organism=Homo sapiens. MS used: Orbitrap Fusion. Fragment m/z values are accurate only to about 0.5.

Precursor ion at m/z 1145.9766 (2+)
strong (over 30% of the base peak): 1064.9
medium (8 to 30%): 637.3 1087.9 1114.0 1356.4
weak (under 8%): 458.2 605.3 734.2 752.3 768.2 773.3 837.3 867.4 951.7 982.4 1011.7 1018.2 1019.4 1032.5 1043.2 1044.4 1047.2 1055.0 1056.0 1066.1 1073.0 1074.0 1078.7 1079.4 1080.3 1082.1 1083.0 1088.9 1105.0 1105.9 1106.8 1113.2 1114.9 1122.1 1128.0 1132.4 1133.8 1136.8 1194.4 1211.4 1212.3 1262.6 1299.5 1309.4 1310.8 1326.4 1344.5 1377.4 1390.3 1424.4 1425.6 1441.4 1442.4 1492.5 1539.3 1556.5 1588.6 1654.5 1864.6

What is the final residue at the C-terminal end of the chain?
Lysine [K].

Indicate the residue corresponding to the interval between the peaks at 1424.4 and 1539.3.
A difference of 114.9 is observed; it matches aspartate (D), residue mass 115.0.

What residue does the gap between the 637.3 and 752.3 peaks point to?
The match is aspartate (D): gap 115.0, residue mass 115.0.

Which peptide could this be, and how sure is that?
1. (tmt)-VEM(ox)YS(ph)GSDDDDDFNK(tmt) (confident)

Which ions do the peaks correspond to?
637.3 y3; 752.3 y4; 768.2 b4; 837.3 b5-H3PO4; 867.4 y5; 982.4 y6; 1194.4 b8; 1211.4 b9-H3PO4; 1212.3 b9-H3PO4 iso1; 1309.4 b9; 1326.4 b10-H3PO4; 1356.4 y10; 1424.4 b10; 1425.6 y11-H3PO4; 1441.4 b11-H3PO4; 1442.4 b11-H3PO4 iso1; 1539.3 b11; 1556.5 b12-H3PO4; 1588.6 y12-H3PO4; 1654.5 b12; 1864.6 y14-H3PO4

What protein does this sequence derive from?
Eukaryotic translation initiation factor 5B (EIF5B, O60841), residues 131 to 145.